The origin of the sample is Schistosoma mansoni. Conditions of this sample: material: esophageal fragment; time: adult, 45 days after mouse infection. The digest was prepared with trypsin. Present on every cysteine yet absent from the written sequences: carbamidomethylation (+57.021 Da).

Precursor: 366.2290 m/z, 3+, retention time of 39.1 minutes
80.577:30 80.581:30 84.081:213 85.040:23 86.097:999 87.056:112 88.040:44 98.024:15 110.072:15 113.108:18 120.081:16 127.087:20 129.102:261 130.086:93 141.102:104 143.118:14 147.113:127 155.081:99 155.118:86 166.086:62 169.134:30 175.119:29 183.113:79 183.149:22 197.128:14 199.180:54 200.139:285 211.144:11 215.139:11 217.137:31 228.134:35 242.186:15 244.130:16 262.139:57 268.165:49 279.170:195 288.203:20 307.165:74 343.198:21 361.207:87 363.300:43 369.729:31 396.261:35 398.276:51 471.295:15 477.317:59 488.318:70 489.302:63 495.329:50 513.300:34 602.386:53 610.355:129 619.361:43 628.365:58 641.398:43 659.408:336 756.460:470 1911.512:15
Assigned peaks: y(1)+ (147.11), y(2)+ (262.14), y(3)+ (361.21), y(4)+ (489.30), y(5)+ (602.39), y(6)+ (659.41), y(7)+ (756.46), b(2)+ (228.13), y(1)-H2O+ (129.10), y(1)-NH3+ (130.09), y(2)-H2O+ (244.13), y(3)-H2O+ (343.20), y(4)-H2O+ (471.30), y(6)-H2O+ (641.40), y(7)-H2O++ (369.73), a(1)+ (87.06), a(2)+ (200.14), internal PG-CO (127.09), internal PG (155.08), internal IP-CO (183.15), internal IP (211.14), internal IK (242.19), internal IPG (268.17), internal PGIK (396.26), internal GIKV (398.28), internal PGIKV (495.33), internal PGIKVD (610.36), Imm-K-NH3 (84.08), Imm-L/I (86.10), Imm-D (88.04)
Peptide candidates:
  NIIPGIKVDK - very high
Modified residues: none | Elemental formula: C50H89N13O14 | Explained intensity: 75% | Backbone bonds with an ion: 8 of 9 | Protein match: Fructose-bisphosphate aldolase (P53442) | Observed mass: 1095.665 Da | Order taken from the database: N1-I2